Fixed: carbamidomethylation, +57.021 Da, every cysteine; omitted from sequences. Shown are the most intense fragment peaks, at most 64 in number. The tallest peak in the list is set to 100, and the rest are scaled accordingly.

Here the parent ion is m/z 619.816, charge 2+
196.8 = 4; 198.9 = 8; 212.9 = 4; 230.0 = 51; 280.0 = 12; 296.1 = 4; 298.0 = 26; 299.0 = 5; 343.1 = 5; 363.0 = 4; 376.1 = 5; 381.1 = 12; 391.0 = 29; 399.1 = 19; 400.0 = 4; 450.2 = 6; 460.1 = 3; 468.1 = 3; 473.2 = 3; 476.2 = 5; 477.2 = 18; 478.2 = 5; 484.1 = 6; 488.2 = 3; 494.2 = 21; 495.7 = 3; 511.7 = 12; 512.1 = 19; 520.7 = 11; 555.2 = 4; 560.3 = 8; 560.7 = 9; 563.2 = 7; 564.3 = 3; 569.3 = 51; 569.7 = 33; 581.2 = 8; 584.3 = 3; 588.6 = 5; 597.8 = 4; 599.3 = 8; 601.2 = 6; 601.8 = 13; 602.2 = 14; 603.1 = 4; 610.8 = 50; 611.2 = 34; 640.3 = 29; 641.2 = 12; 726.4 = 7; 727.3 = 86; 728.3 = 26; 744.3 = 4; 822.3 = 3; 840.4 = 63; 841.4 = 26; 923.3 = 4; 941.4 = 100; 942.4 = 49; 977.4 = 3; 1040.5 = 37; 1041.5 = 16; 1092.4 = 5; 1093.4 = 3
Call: TPVTLSYTNDK, 99%
Formula: C54H87N13O20
Calculated monoisotopic mass: 1237.6190 Da
Intensity explained: 71%
Annotated peaks:
- 198.9: b2
- 280.0: b3-H2O
- 298.0: b3
- 376.1: y3
- 381.1: b4-H2O
- 399.1: b4
- 400.0: b4 iso1
- 460.1: y4-NH3
- 477.2: y4
- 478.2: y4 iso1
- 494.2: b5-H2O
- 511.7: y9-H2O++
- 520.7: y9++
- 569.3: y10++
- 581.2: b6-H2O
- 599.3: b6
- 610.8: prec-H2O++
- 640.3: y5
- 641.2: y5 iso1
- 727.3: y6
- 728.3: y6 iso1
- 744.3: b7-H2O
- 822.3: y7-H2O
- 840.4: y7
- 841.4: y7 iso1
- 923.3: y8-H2O
- 941.4: y8
- 942.4: y8 iso1
- 977.4: b9
- 1040.5: y9
- 1041.5: y9 iso1
- 1092.4: b10
- 1093.4: b10 iso1

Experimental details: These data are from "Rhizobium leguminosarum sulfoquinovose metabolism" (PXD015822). In terms of species, the sample is from Rhizobium cf. leguminosarum. The sample: material: whole cell lysate; treatment: sulfoquinovose. The sample was digested using trypsin. The mass spectrometer used was LTQ Orbitrap Elite, with CID as the fragmentation method. Fragment masses are of low resolution, good to about 0.5 m/z.